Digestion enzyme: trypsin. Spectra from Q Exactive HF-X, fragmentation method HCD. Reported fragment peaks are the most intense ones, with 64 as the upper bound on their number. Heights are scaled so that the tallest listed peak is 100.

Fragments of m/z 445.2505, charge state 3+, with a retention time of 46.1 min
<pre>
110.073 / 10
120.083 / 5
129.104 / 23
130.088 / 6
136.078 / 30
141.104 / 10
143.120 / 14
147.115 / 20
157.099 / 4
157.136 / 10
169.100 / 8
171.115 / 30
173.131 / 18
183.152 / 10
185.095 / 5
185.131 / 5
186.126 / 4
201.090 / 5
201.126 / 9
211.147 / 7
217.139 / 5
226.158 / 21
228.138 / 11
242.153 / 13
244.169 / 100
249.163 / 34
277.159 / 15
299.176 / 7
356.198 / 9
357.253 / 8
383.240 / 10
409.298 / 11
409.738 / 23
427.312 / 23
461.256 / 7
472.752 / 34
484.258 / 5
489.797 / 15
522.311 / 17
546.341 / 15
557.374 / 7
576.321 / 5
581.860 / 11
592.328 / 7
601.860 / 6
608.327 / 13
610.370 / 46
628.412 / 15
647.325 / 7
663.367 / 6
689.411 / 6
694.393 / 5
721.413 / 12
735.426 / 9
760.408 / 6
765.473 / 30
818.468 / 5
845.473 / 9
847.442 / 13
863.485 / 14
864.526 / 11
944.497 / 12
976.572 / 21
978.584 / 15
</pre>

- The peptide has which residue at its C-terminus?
  Lysine, i.e. K.

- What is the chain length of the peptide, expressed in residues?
  The peptide is 11 residues long.

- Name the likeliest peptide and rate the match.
  IYLPSLYHAEK
Estimated confidence: 99%
Alternative assignments: n/a

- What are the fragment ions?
  imm. H 110.073 | y_1-H2O 129.104 | y_1-NH3 130.088 | imm. Y 136.078 | y_1 147.115 | a_2 249.163 | b_2 277.159 | y_8^2 472.752 | y_4 484.258 | y_5 647.325 | y_6 760.408 | y_7 847.442 | y_8 944.497
Probably co-isolated: LGAINVHASLLPK [z=3] - b_2 171.115 | b_3 242.153 | y_2 244.169 | y_3 357.253 | y_5 557.374 | y_6 628.412 | y_7 765.473 | b_9 863.485 | b_10 976.572 | y_9 978.584